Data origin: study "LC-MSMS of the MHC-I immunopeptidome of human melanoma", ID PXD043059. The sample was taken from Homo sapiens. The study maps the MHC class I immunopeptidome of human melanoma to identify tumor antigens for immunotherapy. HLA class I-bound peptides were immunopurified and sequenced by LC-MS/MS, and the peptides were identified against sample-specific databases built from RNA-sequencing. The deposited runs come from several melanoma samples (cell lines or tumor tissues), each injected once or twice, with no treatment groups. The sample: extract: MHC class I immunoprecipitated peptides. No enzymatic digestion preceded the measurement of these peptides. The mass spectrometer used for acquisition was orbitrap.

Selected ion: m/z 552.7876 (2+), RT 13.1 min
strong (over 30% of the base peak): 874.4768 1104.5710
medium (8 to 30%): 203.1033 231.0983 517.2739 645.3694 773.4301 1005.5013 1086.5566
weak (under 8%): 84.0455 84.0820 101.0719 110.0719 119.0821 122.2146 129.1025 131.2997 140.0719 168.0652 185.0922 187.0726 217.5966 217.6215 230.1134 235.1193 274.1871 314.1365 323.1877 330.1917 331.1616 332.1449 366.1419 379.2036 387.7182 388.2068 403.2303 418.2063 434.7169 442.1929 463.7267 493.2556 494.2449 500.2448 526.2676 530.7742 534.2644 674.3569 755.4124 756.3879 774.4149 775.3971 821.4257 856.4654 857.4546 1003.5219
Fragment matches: 274.1871 y2 +RV | 403.2303 y3 +E | 517.2739 y4 +N | 645.3694 y5 +K | 323.1877 y5^2 | 773.4301 y6 +Q | 874.4768 y7 +T | 1003.5219 y8 +E | 231.0983 b2 +TE | 332.1449 b3 +T | 494.2449 b8^2 | 500.2448 y4-NH3 | 755.4124 y6-H2O | 856.4654 y7-H2O | 857.4546 y7-NH3 | 493.2556 y8-H2O^2 | 314.1365 b3-H2O | 442.1929 b4-H2O | 203.1033 a2 | 1104.5710 parent | 230.1134 TQ internal | 84.0455 imm. E-H2O | 84.0820 imm. K-NH3 | 101.0719 imm. Q
Sequence: TETQKNERV
Est. probability: 99%
PTMs: none
Molecular formula: C44H77N15O18
Theoretical neutral mass: 1103.5571 Da
Precursor mass error: +3.2 ppm
Backbone bonds with an ion: 8 of 8
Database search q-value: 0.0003
Protein: Radixin (RDX, P35241)
Residues: 516-524
Neutral mass: 1103.561 Da
Residues the ladder does not order: none